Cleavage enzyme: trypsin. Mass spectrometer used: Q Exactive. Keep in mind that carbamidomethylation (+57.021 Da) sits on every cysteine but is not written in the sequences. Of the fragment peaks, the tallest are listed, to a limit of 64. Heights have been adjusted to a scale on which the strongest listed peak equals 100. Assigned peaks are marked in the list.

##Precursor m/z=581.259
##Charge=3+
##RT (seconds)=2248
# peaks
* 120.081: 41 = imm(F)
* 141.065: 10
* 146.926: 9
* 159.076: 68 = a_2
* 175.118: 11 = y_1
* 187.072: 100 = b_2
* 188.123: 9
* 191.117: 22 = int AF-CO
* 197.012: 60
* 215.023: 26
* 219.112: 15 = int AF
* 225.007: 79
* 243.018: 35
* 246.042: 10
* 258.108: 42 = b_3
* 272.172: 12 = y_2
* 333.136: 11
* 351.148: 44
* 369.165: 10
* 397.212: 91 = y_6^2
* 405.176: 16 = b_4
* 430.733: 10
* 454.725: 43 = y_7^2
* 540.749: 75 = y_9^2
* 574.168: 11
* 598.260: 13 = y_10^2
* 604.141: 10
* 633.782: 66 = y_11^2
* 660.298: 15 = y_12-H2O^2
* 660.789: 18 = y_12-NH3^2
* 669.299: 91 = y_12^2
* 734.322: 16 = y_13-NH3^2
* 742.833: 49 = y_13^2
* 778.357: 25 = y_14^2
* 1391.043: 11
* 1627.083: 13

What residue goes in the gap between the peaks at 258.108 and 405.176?
The match is phenylalanine (F): gap 147.068, residue mass 147.068.

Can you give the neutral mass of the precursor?
Using (m/z − 1.00728) × 3, the mass is 1740.755 Da.

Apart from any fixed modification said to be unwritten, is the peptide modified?
Modifications to report: none.

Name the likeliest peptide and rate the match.
#1 DAAFAADGDDHNNRPR (0.99)

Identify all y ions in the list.
y1, y2, y6, y7, y9, y10, y11, y12, y13 and y14.

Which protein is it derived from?
Uncharacterized protein (ECC02_001558, A0A7J6YGG4, Trypanosoma cruzi), residues 299 to 314; the same sequence is also encoded elsewhere (other genes: 1).

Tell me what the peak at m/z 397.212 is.
That peak, m/z 397.212, is y_6^2: the last 6 residues (HNNRPR), charge 2+.

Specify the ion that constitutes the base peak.
Identity of m/z 187.072: b_2 - the first 2 residues (DA), charge 1+.